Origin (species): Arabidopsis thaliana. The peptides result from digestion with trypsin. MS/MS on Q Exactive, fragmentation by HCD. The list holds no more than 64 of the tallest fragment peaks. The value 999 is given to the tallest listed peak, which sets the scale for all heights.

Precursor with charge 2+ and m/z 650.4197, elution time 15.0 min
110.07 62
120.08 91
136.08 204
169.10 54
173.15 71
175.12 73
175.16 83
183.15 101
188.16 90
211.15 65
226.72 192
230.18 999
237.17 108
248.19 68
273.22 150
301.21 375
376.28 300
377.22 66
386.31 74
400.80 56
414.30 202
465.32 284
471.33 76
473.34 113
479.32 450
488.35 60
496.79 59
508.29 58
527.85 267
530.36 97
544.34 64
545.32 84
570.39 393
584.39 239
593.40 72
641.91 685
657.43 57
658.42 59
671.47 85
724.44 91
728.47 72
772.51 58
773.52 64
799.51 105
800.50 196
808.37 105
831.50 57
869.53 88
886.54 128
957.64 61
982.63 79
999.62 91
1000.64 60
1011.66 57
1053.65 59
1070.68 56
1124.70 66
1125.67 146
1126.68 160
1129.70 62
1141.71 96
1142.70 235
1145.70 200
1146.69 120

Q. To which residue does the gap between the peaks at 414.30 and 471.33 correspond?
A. The distance between the peaks is 57.03, which fits the residue mass of glycine (G), 57.02.

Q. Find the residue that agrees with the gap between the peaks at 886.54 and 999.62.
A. Here the gap is 113.08, a match for leucine or isoleucine (L/I) with its residue mass of 113.08.

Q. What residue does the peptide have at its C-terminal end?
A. The residue is asparagine (N).

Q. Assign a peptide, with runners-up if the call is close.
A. [TMT6plex]-AIGK[TMT6plex]EPIN
P(correct): 99%
Not ruled out: nothing close

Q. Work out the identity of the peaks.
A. 230.18 -> tag ion | 273.22 -> a1 | 301.21 -> b1 | 386.31 -> a2 | 414.30 -> b2 | 471.33 -> b3 | 479.32 -> b5++ | 527.85 -> b6++ | 544.34 -> internal GK[TMT6plex]E | 584.39 -> b7++ | 641.91 -> prec-NH3++ | 657.43 -> internal IGK[TMT6plex]E | 886.54 -> y6 | 957.64 -> b5 | 999.62 -> y7

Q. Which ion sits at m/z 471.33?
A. What appears at m/z 471.33 is b3, namely the first 3 residues (AIG), charge 1+.

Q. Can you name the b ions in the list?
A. b1, b2, b3, b5, b6 and b7.